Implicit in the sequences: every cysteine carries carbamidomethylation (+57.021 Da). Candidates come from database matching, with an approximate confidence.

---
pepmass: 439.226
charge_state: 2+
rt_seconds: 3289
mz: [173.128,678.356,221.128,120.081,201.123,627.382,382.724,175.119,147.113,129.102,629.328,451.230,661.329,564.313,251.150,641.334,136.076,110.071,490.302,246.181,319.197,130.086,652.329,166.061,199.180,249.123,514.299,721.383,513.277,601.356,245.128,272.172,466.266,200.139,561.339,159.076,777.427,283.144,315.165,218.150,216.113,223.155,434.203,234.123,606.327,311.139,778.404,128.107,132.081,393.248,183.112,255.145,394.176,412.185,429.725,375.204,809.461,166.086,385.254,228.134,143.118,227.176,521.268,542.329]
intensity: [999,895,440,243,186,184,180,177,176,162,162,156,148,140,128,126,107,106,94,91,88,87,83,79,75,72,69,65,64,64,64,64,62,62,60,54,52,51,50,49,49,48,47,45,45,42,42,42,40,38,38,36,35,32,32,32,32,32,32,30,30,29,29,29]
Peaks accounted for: 147.113 y1; 218.150 y2; 319.197 y3; 466.266 y4; 629.328 y5; 315.165 y5 2+; 249.123 b2; 412.185 b3; 129.102 y1-H2O; 130.086 y1-NH3; 200.139 y2-H2O; 201.123 y2-NH3; 394.176 b3-H2O; 221.128 a2; 120.081 imm(F); 136.076 imm(Y)
Suggested sequence: TFYFTAK [very high, 99%]
Mods: none; Molecular formula: C44H60N8O11; Share of listed intensity explained: 28%; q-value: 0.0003; Protein: Uncharacterized protein (A0A0F7SVK8); Location: 68-74; Precursor neutral mass: 876.437 Da; Residues the ladder does not order: T1-F2
Looks chimeric with: LRQDAGIAPFVK (3+, m/z 438.92): 246.181 y2; 393.248 y3; 490.302 y4; 513.277 b4; 561.339 y5; 641.334 b6

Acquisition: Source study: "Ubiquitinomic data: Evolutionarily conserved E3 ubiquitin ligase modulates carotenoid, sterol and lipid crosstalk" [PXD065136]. Sample organism: Phaffia rhodozyma. Experimental condition: strain: CBS 6938; material: cells; time: 12 h culture; extract: K-ε-GG ubiquitin remnant peptide enrichment. The peptides result from digestion with trypsin. Instrument and fragmentation method: Q Exactive HF-X, HCD.